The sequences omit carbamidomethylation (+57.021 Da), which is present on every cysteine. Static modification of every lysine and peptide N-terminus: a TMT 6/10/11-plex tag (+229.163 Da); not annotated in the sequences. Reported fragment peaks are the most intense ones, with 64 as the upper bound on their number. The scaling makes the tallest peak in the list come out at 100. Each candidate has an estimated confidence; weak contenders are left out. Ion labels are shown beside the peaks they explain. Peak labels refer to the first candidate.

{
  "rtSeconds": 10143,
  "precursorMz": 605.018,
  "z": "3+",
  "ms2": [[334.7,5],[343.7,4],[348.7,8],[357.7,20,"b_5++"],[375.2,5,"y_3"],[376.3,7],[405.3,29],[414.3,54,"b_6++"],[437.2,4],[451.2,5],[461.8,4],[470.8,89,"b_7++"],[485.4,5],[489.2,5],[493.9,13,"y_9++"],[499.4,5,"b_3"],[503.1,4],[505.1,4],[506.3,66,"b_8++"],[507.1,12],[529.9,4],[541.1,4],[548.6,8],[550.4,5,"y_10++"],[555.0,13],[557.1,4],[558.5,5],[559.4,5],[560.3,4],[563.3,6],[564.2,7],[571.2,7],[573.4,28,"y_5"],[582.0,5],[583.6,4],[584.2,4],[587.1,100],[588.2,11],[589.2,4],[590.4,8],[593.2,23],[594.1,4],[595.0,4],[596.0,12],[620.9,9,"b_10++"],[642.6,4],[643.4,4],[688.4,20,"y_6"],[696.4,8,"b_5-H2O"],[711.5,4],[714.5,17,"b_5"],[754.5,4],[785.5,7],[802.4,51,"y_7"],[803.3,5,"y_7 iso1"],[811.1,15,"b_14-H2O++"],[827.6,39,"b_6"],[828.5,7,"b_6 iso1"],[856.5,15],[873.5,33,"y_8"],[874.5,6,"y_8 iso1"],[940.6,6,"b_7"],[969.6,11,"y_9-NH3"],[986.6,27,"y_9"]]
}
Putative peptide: GLVNTLLANDPTSLR - 0.99
Modified residues: only the fixed ones; Theoretical neutral mass: 1812.0308 Da; Intensity explained: 59%; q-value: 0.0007; Protein: Serine/threonine-protein kinase mTOR (MTOR, P42345); Location: 2203-2217; Protein's organism: Homo sapiens; Measured neutral mass: 1812.032 Da; Cleavage: one end was not made by the enzyme; Order not shown by the fragments: G1-V3, N4-T5, P11-T12, S13-R15

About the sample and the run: Organism: Homo sapiens. The sample: run type: fraction series; strain: Jurkat; material: cells; health: T-cell acute lymphoblastic leukemia cell line; time: 4 hours; tmt channels: vehicle (DMSO) x3, ALV1 1 µM, ALV2 1 µM; fraction: 13. Protein cleavage by trypsin. Instrument: Orbitrap Fusion Lumos; fragmentation: CID. The fragment scans are low resolution (about ±0.5 m/z).